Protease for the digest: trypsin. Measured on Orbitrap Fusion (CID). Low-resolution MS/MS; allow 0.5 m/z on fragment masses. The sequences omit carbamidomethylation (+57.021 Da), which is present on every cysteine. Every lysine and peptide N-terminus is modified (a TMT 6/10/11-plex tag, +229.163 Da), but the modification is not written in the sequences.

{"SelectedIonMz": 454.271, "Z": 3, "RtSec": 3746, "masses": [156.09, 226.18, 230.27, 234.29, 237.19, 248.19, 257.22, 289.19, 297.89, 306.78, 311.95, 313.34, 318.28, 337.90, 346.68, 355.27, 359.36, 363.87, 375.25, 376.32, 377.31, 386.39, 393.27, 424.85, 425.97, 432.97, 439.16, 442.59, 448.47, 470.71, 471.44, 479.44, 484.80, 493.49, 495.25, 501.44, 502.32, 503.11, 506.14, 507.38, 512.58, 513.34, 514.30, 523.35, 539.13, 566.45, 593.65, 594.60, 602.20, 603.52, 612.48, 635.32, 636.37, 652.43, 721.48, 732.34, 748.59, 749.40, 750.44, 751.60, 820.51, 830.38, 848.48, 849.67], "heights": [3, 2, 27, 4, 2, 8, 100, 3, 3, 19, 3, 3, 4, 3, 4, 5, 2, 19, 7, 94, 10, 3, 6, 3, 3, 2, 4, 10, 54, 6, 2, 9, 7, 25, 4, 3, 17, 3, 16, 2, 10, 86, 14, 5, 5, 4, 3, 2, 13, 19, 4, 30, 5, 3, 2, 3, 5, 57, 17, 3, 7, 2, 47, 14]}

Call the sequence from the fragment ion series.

From precursor m/z 454.271 and charge 3+, the neutral mass comes to 1359.791 Da.

The y series goes from the C-terminus, and its starting value is water plus a proton (19.018):
y1 376.32: +357.30 = K(+229.16)
y2 513.34: +137.02 = H
y3 612.48: +99.14 = V
Step from the final y ion to the whole peptide (MH+): 748.32 = residues not identified by this step

b series read N-terminus first; origin at a proton (1.007):
b1 393.27: +392.26 = Y with the terminal +229.16
b3 635.32: +242.05 = a gap that may be E + L/I, or N + Q (this step gives no order)
b4 749.40: +114.08 = N
b5 848.48: +99.08 = V
What is left from the last b ion to MH+ less water: 494.31 = a gap that may be H + K(+229.16) (this step gives no order)

The steps fix Y<242.05>NVHK, where a mass stands for residues that they leave open.

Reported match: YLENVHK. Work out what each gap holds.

242.05: LE, 242.127 by calculation
The whole peptide comes to 1359.792 Da, against 1359.791 measured.

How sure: confident, 99%
Fragment assignments:
  376.32 y_1
  513.34 y_2
  257.22 y_2^2
  612.48 y_3
  306.78 y_3^2
  363.87 y_4^2
  393.27 b_1
  635.32 b_3
  749.40 b_4
  375.25 b_4^2
  848.48 b_5
  493.49 b_6^2
  830.38 b_5-18
  448.47 p-18^3
  377.31 y_1+i
  514.30 y_2+i
  636.37 b_3+i
  750.44 b_4+i
  849.67 b_5+i